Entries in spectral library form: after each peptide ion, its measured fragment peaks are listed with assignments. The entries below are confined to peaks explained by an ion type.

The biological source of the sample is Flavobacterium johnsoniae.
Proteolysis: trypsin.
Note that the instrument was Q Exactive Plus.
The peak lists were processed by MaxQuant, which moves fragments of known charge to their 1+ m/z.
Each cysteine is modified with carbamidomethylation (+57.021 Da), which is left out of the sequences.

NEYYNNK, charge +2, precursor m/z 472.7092
> 84.045 = 115 = immonium E-H2O
> 84.081 = 852 = immonium K-NH3
> 87.056 = 322 = a(1)+
> 101.108 = 70 = immonium K
> 102.055 = 183 = immonium E
> 129.102 = 1000 = y(1)-H2O+
> 130.087 = 126 = y(1)-NH3+
> 136.076 = 320 = immonium Y
> 147.113 = 261 = y(1)+
> 216.098 = 333 = a(2)+
> 226.083 = 111 = b(2)-H2O+
> 227.066 = 22 = b(2)-NH3+
> 244.093 = 205 = b(2)+
> 244.131 = 30 = y(2)-NH3+
> 261.156 = 154 = y(2)+
> 358.172 = 80 = y(3)-NH3+
> 375.198 = 240 = y(3)+
> 407.155 = 34 = b(3)+
> 441.179 = 21 = internal-YYN
> 521.239 = 74 = y(4)-NH3+
> 538.264 = 489 = y(4)+
> 684.298 = 22 = y(5)-NH3+
> 701.326 = 369 = y(5)+
Estimated probability: 0.99